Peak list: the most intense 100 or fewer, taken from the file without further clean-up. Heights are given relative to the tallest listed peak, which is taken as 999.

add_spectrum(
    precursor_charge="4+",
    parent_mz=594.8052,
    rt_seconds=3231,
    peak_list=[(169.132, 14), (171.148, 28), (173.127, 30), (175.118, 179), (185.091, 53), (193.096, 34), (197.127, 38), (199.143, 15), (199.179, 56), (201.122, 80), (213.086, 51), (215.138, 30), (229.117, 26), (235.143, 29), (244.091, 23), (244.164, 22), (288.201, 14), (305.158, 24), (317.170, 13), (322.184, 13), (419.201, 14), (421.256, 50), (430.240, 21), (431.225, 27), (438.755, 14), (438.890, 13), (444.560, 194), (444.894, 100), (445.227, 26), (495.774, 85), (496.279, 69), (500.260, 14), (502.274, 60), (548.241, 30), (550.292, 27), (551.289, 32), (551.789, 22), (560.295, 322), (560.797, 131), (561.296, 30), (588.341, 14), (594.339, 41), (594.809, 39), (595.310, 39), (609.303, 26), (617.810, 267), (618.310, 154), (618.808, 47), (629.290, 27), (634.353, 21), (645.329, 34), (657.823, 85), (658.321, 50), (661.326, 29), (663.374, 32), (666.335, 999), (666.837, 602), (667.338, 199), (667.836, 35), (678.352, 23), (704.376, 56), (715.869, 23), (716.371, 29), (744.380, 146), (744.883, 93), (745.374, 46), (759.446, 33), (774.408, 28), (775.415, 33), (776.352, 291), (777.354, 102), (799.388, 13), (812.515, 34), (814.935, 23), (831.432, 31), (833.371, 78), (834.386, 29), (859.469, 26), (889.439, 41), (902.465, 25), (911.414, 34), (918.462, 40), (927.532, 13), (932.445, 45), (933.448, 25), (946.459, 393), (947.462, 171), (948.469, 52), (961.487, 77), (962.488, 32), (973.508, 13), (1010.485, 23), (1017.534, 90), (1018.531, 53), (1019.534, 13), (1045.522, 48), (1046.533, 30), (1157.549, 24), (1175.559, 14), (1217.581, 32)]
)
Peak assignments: 175.118 = y1, 322.184 = y2, 421.256 = y3, 550.292 = y4, 663.374 = y5, 438.755 = y7^2+, 495.774 = y8^2+, 560.295 = y9^2+, 617.810 = y10^2+, 666.335 = y11^2+, 444.560 = y11^3+, 715.869 = y12^2+, 744.380 = y13^2+, 419.201 = b3, 548.241 = b4, 661.326 = b5, 776.352 = b6, 889.439 = b7, 946.459 = b8, 1045.522 = b9, 305.158 = y2-NH3, 859.469 = y7-NH3, 430.240 = y7-NH3^2+, 973.508 = y8-NH3, 551.289 = y9-H2O^2+, 1217.581 = y10-NH3, 657.823 = y11-NH3^2+, 918.462 = a8, 1017.534 = a9, 169.132 = VP-CO internal, 185.091 = PD-CO internal, 197.127 = VP internal, 201.122 = ID-CO internal, 213.086 = PD internal, 229.117 = ID internal, 244.091 = EN internal, 444.894 = y11^3+ isotope, 445.227 = y11^3+ 2nd isotope, 496.279 = y8^2+ isotope, 551.789 = y9-H2O^2+ isotope, 560.797 = y9^2+ isotope, 561.296 = y9^2+ 2nd isotope, 618.310 = y10^2+ isotope, 618.808 = y10^2+ 2nd isotope, 658.321 = y11-NH3^2+ isotope, 666.837 = y11^2+ isotope, 667.338 = y11^2+ 2nd isotope, 667.836 = y11^2+ 3rd isotope, 716.371 = y12^2+ isotope, 744.883 = y13^2+ isotope, 777.354 = b6 isotope, 947.462 = b8 isotope, 948.469 = b8 2nd isotope, 1018.531 = a9 isotope, 1019.534 = a9 2nd isotope, 1046.533 = b9 isotope
Peptide call: FDREIDIGVPDENGRLEVFR
Confidence in the match: very high
Elemental formula: C104H162N30O34
Precursor error: +2.0 ppm
Matched intensity: 81%
Bonds covered: 16 of 19
Protein match: Cell division cycle protein 48 (hCdc48, B5Y3R0)
Neutral mass: 2375.192 Da
Residues whose order the peaks leave open: F1-R3, G14-R15

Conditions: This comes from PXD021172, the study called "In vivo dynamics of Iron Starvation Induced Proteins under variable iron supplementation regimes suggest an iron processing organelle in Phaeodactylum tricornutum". The sample was prepared from Phaeodactylum tricornutum. Experimental condition: material: cells. Digestion of the proteins employed trypsin. Data acquired on Q Exactive Plus.